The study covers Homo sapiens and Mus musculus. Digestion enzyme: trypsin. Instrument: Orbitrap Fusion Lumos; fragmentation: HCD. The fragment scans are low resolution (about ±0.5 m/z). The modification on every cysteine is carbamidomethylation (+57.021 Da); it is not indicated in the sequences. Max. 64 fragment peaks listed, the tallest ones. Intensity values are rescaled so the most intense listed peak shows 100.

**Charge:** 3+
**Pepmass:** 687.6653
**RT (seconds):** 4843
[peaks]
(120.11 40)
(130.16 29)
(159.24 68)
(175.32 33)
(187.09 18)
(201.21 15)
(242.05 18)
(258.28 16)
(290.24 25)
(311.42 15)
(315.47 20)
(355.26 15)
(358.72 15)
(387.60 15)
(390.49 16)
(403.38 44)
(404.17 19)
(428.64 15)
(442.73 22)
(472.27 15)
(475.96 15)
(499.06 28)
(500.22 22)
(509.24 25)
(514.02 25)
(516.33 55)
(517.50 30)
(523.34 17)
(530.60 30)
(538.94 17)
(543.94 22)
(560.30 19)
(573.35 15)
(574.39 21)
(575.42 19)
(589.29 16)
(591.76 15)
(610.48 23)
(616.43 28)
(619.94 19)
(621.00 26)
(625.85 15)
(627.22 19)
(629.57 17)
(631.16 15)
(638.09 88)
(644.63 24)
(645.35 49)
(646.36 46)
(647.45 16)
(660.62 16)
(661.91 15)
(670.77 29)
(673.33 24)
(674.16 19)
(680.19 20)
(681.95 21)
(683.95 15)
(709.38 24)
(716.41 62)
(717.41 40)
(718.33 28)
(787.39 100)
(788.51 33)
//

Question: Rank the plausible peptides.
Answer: LGPACFANWQEAAELLDR
How sure: 99%

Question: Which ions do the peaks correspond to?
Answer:
120.11 → imm(F)
159.24 → imm(W)
175.32 → y(1)
290.24 → y(2)
403.38 → y(3)
509.24 → b(9)++
516.33 → y(4)
573.35 → b(10)++
638.09 → b(11)++
645.35 → y(5)
673.33 → b(12)++ or y(11)++
681.95 → p-H2O+++
716.41 → y(6)
787.39 → y(7)
788.51 → y(7) isotope

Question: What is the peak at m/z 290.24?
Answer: The ion y(2) accounts for m/z 290.24: the last 2 residues (DR), charge 1+.